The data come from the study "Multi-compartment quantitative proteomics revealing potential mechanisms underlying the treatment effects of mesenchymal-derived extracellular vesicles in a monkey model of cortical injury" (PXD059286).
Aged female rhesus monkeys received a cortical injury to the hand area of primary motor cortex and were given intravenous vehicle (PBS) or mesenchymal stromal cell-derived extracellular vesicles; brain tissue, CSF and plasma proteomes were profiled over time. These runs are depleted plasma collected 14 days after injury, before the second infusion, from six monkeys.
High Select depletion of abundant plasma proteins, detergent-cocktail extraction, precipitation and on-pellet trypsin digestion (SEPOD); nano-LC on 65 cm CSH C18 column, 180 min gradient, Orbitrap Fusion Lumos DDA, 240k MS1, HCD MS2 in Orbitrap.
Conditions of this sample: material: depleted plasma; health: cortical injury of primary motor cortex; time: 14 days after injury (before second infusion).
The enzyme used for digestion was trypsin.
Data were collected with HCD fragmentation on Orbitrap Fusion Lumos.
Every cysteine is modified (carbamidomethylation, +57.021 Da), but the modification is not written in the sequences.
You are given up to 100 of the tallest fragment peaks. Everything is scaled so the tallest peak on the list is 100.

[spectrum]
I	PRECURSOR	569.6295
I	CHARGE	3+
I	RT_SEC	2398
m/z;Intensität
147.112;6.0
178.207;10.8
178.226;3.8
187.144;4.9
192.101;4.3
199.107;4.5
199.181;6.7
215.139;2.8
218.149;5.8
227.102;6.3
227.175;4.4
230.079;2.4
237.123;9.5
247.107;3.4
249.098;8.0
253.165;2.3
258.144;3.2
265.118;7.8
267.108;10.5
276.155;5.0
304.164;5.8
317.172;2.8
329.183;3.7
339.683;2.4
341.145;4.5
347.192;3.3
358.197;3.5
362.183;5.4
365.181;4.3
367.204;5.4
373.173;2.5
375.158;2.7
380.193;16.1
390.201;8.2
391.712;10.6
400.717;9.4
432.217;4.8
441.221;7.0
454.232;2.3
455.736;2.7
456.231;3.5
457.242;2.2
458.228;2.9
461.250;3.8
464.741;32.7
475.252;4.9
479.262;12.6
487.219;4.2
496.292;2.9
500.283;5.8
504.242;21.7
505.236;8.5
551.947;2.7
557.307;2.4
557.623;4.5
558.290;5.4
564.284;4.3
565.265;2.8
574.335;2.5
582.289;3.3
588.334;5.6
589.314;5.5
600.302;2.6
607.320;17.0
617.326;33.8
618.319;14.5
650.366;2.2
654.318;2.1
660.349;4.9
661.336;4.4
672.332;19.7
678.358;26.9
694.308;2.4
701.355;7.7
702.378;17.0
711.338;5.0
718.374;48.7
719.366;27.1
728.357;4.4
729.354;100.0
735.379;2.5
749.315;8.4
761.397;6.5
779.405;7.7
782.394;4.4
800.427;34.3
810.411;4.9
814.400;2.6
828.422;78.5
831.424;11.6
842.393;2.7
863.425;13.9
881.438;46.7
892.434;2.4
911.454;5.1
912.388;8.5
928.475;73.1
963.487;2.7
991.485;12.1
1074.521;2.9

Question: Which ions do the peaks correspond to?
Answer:
  147.112 y1 +K
  218.149 y2 +A
  347.192 y3 +E
  475.252 y4 +Q
  588.334 y5 +L
  702.378 y6 +N
  831.424 y7 +E
  928.475 y8 +P
  464.741 y8(2+)
  267.108 b2 +EH
  380.193 b3 +L
  479.262 b4 +V
  607.320 b5 +Q
  304.164 b5(2+)
  678.358 b6 +A
  339.683 b6(2+)
  779.405 b7 +T
  329.183 y3-H2O
  457.242 y4-H2O
  458.228 y4-NH3
  814.400 y7-NH3
  911.454 y8-NH3
  455.736 y8-H2O(2+)
  456.231 y8-NH3(2+)
  249.098 b2-H2O
  362.183 b3-H2O
  461.250 b4-H2O
  589.314 b5-H2O
  660.349 b6-H2O
  661.336 b6-NH3
  761.397 b7-H2O
  672.332 b12-NH3(2+)
  650.366 a6
  341.145 PEN internal
  454.232 PENL internal
  582.289 PENLQ internal

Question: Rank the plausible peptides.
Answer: EHLVQATPENLQEAK
Conf.: 99%
Probably mixed in: LRTEGDGVYTLNNEK, 3+, precursor 570.29. Ions: y2 276.155, y3 390.201, b4 500.283, y4 504.242, b5 557.307, y5 617.326, y6 718.374, b7 729.354, b8 828.422, y7 881.438, b9 991.485